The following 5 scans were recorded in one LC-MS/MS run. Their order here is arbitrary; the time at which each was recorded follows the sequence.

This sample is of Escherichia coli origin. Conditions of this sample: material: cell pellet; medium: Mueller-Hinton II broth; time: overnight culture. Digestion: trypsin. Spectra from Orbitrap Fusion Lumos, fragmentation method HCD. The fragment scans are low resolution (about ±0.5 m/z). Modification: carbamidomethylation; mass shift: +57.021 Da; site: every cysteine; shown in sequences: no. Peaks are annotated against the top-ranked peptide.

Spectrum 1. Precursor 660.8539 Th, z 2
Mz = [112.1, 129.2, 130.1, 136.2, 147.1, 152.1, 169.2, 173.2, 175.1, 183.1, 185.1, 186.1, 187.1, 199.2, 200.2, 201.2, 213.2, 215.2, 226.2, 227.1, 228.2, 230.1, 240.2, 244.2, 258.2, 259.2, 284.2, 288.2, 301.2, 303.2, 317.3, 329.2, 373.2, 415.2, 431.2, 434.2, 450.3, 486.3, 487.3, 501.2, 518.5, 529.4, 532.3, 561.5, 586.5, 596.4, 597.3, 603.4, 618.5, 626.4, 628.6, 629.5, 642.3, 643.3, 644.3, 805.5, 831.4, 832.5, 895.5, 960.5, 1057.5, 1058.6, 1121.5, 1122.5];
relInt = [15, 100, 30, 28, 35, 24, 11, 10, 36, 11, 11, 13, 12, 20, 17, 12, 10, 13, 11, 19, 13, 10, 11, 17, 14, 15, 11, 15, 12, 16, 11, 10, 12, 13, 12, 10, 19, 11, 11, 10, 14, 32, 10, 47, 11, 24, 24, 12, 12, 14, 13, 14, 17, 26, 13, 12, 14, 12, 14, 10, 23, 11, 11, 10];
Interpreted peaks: y1-H2O 129.2 | y10²⁺ 561.5 | y1 147.1 | b10-H2O²⁺ 529.4 | b10-H2O 1057.5 | y4 450.3 | b2 200.2 | y3 303.2 | y8 895.5 | b2-NH3 183.1 | y10 1121.5
Shortlist:
1. KAPEGM[Oxidation]QIFGVK, secure
Elution time: 18.9 minutes

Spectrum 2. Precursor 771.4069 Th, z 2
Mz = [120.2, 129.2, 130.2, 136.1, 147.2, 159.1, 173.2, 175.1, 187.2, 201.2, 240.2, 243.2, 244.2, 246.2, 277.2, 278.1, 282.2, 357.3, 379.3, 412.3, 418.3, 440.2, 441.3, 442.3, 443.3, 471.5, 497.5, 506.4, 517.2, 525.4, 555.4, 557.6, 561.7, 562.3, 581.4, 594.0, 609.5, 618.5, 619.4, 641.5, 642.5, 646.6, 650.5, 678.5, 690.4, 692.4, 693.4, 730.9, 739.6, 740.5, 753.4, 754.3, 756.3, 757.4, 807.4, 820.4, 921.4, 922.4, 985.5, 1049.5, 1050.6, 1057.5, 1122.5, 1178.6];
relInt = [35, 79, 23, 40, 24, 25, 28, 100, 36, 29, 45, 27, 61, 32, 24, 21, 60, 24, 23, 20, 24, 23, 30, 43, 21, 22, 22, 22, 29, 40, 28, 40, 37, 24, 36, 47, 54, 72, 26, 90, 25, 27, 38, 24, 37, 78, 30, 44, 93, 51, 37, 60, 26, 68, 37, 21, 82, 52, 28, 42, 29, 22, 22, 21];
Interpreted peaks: y1 175.1 | b3-H2O 282.2 | y9²⁺ or b5 557.6 | b2 187.2 | y2 246.2 | y8 985.5 | y6 756.3 | a2 159.1 | y11²⁺ 678.5 | y4 506.4
Shortlist:
1. VSLEKNDHLM[Oxidation]LAR, secure
Elution time: 18.5 minutes

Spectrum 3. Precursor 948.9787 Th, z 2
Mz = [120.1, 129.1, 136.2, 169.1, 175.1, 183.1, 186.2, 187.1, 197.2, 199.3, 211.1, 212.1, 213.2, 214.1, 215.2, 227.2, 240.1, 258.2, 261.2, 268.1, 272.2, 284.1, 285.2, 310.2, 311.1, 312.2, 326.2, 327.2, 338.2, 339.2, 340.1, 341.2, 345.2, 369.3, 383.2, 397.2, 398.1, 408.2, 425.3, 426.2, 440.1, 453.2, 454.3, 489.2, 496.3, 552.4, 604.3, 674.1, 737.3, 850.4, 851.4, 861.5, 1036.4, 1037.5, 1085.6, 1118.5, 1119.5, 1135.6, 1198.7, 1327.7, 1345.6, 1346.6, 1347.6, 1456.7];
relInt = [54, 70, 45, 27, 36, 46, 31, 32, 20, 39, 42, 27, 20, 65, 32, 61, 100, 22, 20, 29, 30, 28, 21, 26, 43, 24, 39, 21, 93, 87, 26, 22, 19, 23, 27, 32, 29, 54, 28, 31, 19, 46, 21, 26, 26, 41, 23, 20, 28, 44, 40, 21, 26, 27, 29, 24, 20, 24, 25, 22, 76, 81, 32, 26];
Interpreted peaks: b2 240.1 | y2 338.2 | y11 1345.6 | imm(F) 120.1 | y3 or b4 453.2 | imm(Y) 136.2 | y6 850.4 | a3 311.1 | b5 552.4 | y1 175.1 | y5 737.3 | y8 1036.4 | y9-NH3 1118.5 | y9 1135.6 | y11-H2O 1327.7 | b8 861.5 | y9-NH3 iso1 1119.5
Shortlist:
1. [Gln->pyro-Glu]-QQVNVPLVADIHFDYR, probable
Elution time: 70.3 minutes

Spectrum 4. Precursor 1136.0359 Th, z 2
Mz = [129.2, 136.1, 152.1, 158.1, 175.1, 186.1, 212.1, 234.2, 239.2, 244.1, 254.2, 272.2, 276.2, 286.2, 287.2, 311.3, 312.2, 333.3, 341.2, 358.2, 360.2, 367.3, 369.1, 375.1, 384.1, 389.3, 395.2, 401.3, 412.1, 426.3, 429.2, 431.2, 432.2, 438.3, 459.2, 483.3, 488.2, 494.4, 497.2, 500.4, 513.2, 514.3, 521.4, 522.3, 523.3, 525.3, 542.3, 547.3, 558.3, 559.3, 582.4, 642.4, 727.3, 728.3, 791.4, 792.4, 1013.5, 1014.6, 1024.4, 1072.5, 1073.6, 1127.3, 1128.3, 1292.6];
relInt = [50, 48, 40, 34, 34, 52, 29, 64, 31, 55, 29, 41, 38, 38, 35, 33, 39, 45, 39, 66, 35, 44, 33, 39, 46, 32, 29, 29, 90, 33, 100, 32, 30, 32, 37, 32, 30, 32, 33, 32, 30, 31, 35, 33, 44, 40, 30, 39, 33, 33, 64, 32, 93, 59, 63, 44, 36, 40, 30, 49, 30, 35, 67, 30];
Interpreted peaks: b5 429.2 | b5-NH3 412.1 | b4 358.2 | y2 234.2 | y7 791.4 | b2 186.1 | y1-H2O 129.2 | imm(Y) 136.1 | y3 333.3 | b6-NH3 525.3 | y5 547.3 | b4-NH3 341.2 | p-H2O²⁺ 1127.3 | a2 158.1 | b6 542.3 | a5 401.3
Shortlist:
1. NAGDAIM[Oxidation]QVYDGTKPM[Oxidation]DVVSK, secure
Elution time: 35.5 minutes

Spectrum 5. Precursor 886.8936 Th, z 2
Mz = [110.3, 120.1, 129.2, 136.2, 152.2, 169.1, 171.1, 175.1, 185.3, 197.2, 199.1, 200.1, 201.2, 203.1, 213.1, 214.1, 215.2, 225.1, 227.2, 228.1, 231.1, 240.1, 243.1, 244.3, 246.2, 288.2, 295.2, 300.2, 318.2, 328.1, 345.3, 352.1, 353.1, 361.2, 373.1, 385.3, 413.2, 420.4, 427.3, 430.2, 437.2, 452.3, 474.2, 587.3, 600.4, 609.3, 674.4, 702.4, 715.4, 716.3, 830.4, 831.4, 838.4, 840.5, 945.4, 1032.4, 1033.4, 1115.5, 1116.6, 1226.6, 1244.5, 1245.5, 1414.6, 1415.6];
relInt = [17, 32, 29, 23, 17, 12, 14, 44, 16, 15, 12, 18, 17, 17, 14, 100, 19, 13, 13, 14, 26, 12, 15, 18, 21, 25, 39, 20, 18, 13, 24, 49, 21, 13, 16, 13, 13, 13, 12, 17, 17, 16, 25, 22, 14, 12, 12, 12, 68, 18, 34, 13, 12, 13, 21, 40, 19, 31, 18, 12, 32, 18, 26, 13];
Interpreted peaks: y7 715.4 | b3 352.1 | y1 175.1 | y10 1032.4 | b2 295.2 | y8 830.4 | b10 1115.5 | y4 474.2 | y3 345.3 | y5 587.3 | y2 246.2 | y9 945.4 | y10 iso1 1033.4 | y7 iso1 716.3 | b10 iso1 1116.6 | a4 437.2 | y2-H2O 228.1 | y8 iso1 831.4
Shortlist:
1. FM[Oxidation]GLEM[Oxidation]SDDGALEVAR, secure
Elution time: 40.6 minutes